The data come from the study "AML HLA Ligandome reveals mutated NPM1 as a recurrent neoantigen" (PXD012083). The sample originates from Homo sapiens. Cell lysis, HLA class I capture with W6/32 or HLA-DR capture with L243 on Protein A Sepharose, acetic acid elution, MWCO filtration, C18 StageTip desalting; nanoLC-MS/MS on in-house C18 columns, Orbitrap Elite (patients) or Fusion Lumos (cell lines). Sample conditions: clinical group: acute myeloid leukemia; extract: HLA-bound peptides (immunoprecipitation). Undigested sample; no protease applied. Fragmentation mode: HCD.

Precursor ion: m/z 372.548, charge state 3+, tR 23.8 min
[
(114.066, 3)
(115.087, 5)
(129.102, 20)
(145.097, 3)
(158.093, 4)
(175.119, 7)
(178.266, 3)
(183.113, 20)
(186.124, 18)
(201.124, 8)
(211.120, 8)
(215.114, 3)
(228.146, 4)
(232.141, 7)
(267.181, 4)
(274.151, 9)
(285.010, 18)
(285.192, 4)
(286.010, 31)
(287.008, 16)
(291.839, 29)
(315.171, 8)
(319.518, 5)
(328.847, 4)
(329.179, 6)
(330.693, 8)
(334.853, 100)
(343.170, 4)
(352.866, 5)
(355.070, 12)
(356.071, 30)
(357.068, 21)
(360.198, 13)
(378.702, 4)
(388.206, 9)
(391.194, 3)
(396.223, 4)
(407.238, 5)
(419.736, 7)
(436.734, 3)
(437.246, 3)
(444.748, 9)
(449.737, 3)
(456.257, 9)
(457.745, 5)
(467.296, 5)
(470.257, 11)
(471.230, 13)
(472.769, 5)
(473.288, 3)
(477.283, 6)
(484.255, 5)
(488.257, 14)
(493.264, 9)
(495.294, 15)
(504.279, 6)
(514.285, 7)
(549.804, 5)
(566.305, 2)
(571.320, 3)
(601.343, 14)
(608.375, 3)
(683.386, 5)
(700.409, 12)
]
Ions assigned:
y4 504.279
y5++ 330.693
y6++ 388.206
y7++ 444.748
b2 228.146
b4 456.257
y8-NH3++ 514.285
b2-NH3 211.120
b7-NH3++ 419.736
b8-NH3++ 484.255
Proposed sequence: ARIDRSREL (90%)
Elemental formula: C45H82N18O15
Explained intensity: 11%
Bond coverage: 4 of 8
Organism: Homo sapiens
Observed mass: 1114.622 Da
Order not shown by the fragments: A1-R2, S6-L9